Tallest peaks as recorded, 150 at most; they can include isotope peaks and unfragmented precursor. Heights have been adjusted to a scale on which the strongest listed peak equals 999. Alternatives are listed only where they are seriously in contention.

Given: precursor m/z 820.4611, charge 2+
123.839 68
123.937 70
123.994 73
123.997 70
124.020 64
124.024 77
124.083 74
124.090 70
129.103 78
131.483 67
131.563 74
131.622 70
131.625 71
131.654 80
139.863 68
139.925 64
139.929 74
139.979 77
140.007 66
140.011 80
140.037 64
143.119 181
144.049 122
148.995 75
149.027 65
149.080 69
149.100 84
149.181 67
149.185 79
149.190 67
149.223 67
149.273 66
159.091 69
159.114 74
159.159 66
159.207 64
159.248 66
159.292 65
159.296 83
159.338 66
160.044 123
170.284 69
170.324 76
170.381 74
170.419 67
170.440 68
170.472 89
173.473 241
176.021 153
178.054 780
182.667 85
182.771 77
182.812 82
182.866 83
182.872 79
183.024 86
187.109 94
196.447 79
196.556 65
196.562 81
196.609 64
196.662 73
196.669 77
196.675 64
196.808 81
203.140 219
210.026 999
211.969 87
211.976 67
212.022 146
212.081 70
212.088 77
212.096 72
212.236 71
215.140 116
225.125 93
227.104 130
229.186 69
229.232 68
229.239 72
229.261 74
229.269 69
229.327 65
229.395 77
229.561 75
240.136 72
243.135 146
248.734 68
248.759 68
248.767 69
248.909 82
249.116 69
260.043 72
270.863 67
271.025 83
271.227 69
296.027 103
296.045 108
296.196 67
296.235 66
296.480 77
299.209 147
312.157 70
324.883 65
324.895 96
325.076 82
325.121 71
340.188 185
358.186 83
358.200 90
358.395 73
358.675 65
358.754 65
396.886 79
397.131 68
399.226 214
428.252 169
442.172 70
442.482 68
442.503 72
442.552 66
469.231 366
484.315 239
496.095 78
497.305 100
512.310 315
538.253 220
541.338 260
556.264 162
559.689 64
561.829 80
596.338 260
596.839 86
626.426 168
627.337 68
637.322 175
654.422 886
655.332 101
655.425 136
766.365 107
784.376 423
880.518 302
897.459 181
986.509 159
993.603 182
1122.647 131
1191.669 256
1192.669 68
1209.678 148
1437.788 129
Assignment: (cam)-LKEIIPEIESVELA 0.70; other 0.30
Annotated peaks:
b5	654.422
int. PEIE	469.231
b7	880.518
b4	541.338
b10-18^2	596.338
b10-18	1191.669
int. KEII	484.315
y2	203.140
int. IPE	340.188
b8	993.603
a1	143.119
b3	428.252
a5	626.426
int. PEIES	556.264
y9	986.509
b10	1209.678
b2	299.209
b5+i	655.425
b9	1122.647
b12	1437.788
int. PEIESV	655.332
b8^2	497.305
b10-18^2+i	596.839
b9^2	561.829
b10-18+i	1192.669

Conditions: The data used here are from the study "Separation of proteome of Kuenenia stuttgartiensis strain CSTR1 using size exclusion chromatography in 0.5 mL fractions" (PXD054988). Organism(s): Candidatus Kuenenia stuttgartensis. The sample: run type: fraction series; strain: CSTR1; material: cell extract; extract: size exclusion fraction F18 (0.5 mL); fraction: F18. enzyme=trypsin. Fragment spectra were generated by HCD and measured on Orbitrap Fusion.